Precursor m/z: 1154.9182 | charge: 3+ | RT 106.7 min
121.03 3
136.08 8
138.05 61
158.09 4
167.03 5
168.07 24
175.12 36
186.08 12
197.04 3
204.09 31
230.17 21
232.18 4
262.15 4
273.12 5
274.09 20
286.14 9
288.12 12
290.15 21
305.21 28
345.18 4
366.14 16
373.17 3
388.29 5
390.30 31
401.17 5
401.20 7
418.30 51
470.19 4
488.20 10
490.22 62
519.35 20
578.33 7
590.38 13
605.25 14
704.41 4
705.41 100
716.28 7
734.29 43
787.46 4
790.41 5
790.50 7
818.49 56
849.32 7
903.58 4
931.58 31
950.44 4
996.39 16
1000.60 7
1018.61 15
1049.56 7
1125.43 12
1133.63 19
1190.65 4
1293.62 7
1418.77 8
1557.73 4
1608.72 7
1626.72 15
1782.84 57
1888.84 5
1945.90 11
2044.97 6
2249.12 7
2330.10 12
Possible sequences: {"[+304.2071]-ITADLLSN[+0.9840]GIDVYPQK[+304.2071]EFDEDAEDR": "99%"}
Calculated mass: 3461.7335 Da | Precursor mass error: -0.2 ppm | Share of listed intensity explained: 73% | Cleavages seen: 21 of 24 | Protein match: Septin-9 (Septin9, Q80UG5) | Position in protein: 459-483 | Species: Mus musculus | Order not fixed by the main ion series: I10-D11, P14-Q15, A22-E23
Peak annotations: 136.08 Imm-Y; 158.09 y(1)-NH3; 175.12 y(1); 273.12 y(2)-NH3; 286.14 N[+0.9840]GI internal; 288.12 TAD internal; 290.15 y(2); 305.21 cleaved tag; 373.17 LSN[+0.9840]G internal; 390.30 a(1); 401.17 N[+0.9840]GID internal; 401.20 TADL internal; 418.30 b(1); 490.22 y(4); 519.35 b(2); 590.38 b(3); 605.25 y(5); 705.41 b(4); 716.28 y(6)-H2O; 734.29 y(6); 787.46 PQK[+304.2071]E internal; 790.50 a(5); 818.49 b(5); 849.32 y(7); 903.58 a(6); 931.58 b(6); 996.39 y(8); 1000.60 b(7)-H2O; 1018.61 b(7); 1049.56 PQK[+304.2071]EFD internal; 1125.43 y(9); 1133.63 b(8); 1190.65 b(9); 1418.77 b(11); 1557.73 y(10); 1782.84 y(12); 1945.90 y(13); 2044.97 y(14); 2330.10 y(17)

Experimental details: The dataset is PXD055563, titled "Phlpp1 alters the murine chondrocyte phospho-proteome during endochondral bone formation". The sample was obtained from Mus musculus. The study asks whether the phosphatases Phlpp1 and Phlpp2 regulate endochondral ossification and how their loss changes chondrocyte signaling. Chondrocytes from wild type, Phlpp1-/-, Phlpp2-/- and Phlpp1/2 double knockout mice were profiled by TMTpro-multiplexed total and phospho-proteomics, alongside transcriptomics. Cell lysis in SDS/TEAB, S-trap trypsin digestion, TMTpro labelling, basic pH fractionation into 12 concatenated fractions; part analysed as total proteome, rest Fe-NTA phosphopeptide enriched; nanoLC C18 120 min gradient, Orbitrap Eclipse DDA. The sample: material: chondrocytes; extract: total protein (unenriched); fraction: 09. Protein cleavage by trypsin.